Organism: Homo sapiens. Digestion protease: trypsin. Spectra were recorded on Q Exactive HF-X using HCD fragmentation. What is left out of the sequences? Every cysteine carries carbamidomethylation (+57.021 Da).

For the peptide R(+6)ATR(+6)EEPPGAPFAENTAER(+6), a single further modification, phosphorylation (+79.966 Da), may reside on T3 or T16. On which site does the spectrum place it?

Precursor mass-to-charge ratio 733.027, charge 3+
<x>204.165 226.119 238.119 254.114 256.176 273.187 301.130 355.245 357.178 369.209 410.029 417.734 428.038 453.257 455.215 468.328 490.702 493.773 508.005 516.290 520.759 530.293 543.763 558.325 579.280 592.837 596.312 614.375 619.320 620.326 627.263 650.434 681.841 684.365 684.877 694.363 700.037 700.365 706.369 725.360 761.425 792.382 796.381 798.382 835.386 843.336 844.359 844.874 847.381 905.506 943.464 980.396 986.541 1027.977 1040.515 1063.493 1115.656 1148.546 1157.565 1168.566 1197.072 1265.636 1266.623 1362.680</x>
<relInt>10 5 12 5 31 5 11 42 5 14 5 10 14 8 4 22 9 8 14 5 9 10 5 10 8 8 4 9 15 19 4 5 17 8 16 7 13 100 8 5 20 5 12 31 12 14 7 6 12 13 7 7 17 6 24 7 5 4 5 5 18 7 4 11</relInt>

Position of the modification: T3. Written out: R(+6)AT(ph)R(+6)EEPPGAPFAENTAER(+6). The ions y13 2+ at 681.841, b6 at 835.386 and y9 at 1040.515 fit T3 and not T16.

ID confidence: 99%
Peak annotations: 596.312 -> y5 | 725.360 -> y6 | 796.381 -> y7 | 943.464 -> y8 | 1040.515 -> y9 | 520.759 -> y9 2+ | 1168.566 -> y11 | 1265.636 -> y12 | 1362.680 -> y13 | 681.841 -> y13 2+ | 835.386 -> b6 | 543.763 -> b9 2+ | 1157.565 -> b10 | 579.280 -> b10 2+ | 369.209 -> b6-H3PO4 2+ | 417.734 -> b7-H3PO4 2+ | 530.293 -> b10-H3PO4 2+ | 792.382 -> b14-H2O 2+ | 700.365 -> p-H3PO4 3+ | 226.119 -> int. PGA